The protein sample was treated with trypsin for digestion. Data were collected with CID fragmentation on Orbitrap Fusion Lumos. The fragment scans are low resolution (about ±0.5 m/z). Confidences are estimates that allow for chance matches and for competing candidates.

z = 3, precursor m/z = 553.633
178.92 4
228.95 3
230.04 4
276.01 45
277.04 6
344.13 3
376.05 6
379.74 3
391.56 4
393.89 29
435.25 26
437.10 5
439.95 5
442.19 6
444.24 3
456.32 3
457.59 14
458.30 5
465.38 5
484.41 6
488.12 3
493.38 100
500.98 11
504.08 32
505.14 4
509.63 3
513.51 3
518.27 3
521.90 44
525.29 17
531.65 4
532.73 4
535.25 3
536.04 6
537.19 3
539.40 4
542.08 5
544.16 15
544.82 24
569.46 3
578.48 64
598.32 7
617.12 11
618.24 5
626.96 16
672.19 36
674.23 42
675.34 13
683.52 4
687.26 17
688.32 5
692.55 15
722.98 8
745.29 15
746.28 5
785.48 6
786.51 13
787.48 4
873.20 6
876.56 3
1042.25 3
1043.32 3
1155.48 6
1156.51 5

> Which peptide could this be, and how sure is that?
(tmt)-VISTGVQAGIPMPC(cam) - secure

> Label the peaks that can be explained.
178.92 → y1+
276.01 → y2+
504.08 → y4+
617.12 → y5+
674.23 → y6+
745.29 → y7+
442.19 → b2+
687.26 → b5+
786.51 → b6+
393.89 → b6++
457.59 → b7++
493.38 → b8++
521.90 → b9++
578.48 → b10++
626.96 → b11++
692.55 → b12++
505.14 → y4+ M+1
618.24 → y5+ M+1
675.34 → y6+ M+1
688.32 → b5+ M+1
746.28 → y7+ M+1
787.48 → b6+ M+1

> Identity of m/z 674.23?
The peak at m/z 674.23 is the ion y6+, which here means the last 6 residues (GIPMPC), charge 1+.

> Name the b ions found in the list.
b2, b5, b6, b7, b8, b9, b10, b11 and b12.

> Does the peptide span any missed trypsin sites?
Missed cleavages: none.

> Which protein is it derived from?
6-phosphogluconate dehydrogenase, decarboxylating (Pgd, Q9DCD0), residues 409 to 422.